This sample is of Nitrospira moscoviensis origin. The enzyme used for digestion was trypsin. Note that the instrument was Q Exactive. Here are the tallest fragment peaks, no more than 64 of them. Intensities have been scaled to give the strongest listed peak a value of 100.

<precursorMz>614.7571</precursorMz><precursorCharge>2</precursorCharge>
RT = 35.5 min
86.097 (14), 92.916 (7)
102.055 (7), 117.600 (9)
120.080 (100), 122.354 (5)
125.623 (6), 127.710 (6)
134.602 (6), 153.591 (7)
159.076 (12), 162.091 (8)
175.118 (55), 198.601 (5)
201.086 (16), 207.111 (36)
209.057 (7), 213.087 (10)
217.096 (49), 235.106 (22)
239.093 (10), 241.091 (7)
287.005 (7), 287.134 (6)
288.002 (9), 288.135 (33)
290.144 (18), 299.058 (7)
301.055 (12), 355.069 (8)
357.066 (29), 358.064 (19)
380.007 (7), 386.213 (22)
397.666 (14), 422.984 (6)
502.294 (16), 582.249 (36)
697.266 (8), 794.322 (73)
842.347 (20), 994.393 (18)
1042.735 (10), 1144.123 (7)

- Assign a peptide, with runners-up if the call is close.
  FSAEPDYEDR (confidence 99%)

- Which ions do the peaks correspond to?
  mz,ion
102.055,immonium E
120.080,immonium F
159.076,internal SA
175.118,y1+
201.086,internal AE
207.111,a2+
213.087,internal PD
217.096,b2-H2O+
235.106,b2+
288.135,b3-H2O+
290.144,y2+
397.666,y6++
582.249,y4+
697.266,y5+
794.322,y6+
994.393,y8+

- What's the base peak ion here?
  Assignment for m/z 120.080: immonium F, i.e. the immonium ion of phenylalanine.

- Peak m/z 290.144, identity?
  The peak at m/z 290.144 is the ion y2+, which here means the last 2 residues (DR), charge 1+.